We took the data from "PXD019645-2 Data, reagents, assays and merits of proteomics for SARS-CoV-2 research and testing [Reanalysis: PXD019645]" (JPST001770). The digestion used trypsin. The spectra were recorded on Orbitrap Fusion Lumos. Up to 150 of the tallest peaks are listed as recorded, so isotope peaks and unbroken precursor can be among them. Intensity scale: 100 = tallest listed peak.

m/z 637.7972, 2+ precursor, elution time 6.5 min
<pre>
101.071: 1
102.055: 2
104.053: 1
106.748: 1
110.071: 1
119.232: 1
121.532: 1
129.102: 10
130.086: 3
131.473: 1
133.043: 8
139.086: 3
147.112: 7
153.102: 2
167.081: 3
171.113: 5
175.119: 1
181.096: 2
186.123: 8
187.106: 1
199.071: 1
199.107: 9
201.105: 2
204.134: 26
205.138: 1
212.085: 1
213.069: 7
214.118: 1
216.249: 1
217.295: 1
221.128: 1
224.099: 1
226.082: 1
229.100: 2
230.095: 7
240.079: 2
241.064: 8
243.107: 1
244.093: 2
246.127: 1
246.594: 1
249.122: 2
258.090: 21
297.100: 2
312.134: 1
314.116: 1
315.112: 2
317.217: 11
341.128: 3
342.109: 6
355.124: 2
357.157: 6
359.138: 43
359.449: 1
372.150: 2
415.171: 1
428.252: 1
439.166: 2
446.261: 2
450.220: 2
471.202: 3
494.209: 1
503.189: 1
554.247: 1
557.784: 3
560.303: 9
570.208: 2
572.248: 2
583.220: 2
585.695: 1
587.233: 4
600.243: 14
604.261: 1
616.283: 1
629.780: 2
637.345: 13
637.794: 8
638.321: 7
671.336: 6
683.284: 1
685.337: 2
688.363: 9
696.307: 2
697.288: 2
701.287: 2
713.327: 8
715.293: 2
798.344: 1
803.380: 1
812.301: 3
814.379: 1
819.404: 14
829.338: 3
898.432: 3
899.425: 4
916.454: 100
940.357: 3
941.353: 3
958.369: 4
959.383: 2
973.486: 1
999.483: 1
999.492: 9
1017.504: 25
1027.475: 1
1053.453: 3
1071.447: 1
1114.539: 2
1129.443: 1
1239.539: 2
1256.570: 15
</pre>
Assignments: Imm-Q 101.071; Imm-E 102.055; Imm-M 104.053; y1-H2O 129.102; y1-NH3 130.086; a1 133.043; y1 147.112; IG internal 171.113; PT-H2O internal 181.096; y2-H2O 186.123; y2-NH3 187.106; PT internal 199.107; PM-CO internal 201.105; y2 204.134; y2 M+1 205.138; NE-H2O internal 226.082; PM internal 229.100; a2 230.095; b2-H2O 240.079; QN internal 243.107; NE internal 244.093; b2 258.090; y3 317.217; b3-H2O 341.128; PMQ internal 357.157; b3 359.138; QNE internal 372.150; y4-H2O 428.252; y4 446.261; y8-NH3 2+ 450.220; PMQN internal 471.202; MQNE internal 503.189; y10 2+ 557.784; y5 560.303; b5 587.233; PMQNE internal 600.243; prec 2+ 637.794; y6-NH3 671.336; y6 688.363; b6-H2O 697.288; PMQNEI internal 713.327; b6 715.293; b7-NH3 812.301; y7 819.404; b7 829.338; y8-H2O 898.432; y8-NH3 899.425; y8 916.454; b8-H2O 940.357; b8-NH3 941.353; b8 958.369; y9-H2O 999.492; y9 1017.504; b9-H2O 1053.453; b9 1071.447; y10 1114.539
Hits:
#1 C(cam)PTPMQNEIGK, 99%
Modified residues: carbamidomethylation on C1
Elemental formula: C52H87N15O18S2
Calculated monoisotopic mass: 1273.5795 Da
Explained intensity: 78%
Bonds covered: 10 of 10
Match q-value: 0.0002
Observed mass: 1273.580 Da
Stretches of unproven order: none